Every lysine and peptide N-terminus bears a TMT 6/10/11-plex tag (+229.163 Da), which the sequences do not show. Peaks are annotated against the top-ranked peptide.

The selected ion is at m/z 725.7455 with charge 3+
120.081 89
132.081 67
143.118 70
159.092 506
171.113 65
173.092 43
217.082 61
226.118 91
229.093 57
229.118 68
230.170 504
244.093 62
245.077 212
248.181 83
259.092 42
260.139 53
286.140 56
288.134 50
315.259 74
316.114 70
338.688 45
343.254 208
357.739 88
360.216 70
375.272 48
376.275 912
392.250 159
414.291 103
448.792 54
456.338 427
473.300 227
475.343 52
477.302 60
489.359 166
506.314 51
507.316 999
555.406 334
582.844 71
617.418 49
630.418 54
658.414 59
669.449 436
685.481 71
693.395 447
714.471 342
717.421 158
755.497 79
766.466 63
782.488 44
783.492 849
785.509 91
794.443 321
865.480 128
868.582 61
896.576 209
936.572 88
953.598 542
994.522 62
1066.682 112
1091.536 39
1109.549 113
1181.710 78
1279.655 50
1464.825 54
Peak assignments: 376.275 -> y1 +K; 507.316 -> y2 +M; 693.395 -> y3 +W; 794.443 -> y4 +T; 865.480 -> y5 +A; 994.522 -> y6 +E; 1109.549 -> y7 +D; 1279.655 -> y9 +GI; 343.254 -> b1 +I; 456.338 -> b2 +I; 555.406 -> b3 +V; 669.449 -> b4 +N; 783.492 -> b5 +N; 896.576 -> b6 +L; 953.598 -> b7 +G; 1066.682 -> b8 +I; 1181.710 -> b9 +D; 338.688 -> y3-NH3(2+); 1091.536 -> y7-H2O; 766.466 -> b5-NH3; 936.572 -> b7-NH3; 1464.825 -> b12-H2O; 315.259 -> a1; 755.497 -> a5; 868.582 -> a6; 143.118 -> internal-LG-CO; 171.113 -> internal-LG; 173.092 -> internal-AT; 217.082 -> internal-DE-CO; 229.093 -> internal-NN; 229.118 -> internal-ID; 245.077 -> internal-DE; 260.139 -> internal-TW-CO; 286.140 -> internal-GID; 288.134 -> internal-TW; 316.114 -> internal-DEA; 159.092 -> imm W; 230.170 -> intact tag
Candidate: IIVNNLGIDEATWMK
Probability correct: 0.99
Mods: only the fixed ones
Chemical formula: C93[13C]8H165N21[15N]2O27S
Calculated mass: 2174.2175 Da
Precursor mass error: -1.3 ppm
Backbone bonds with an ion: 14 of 14

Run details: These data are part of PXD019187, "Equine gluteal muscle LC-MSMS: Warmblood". Source organism: Equus caballus. Sample conditions: strain: Warmblood; material: gluteus medius muscle; mixed groups: myofibrillar myopathy and control horses in one TMT10 set; extract: RIPA buffer protein extract, tryptic peptides. Digestion: trypsin. The experiment used Q Exactive HF as its mass spectrometer.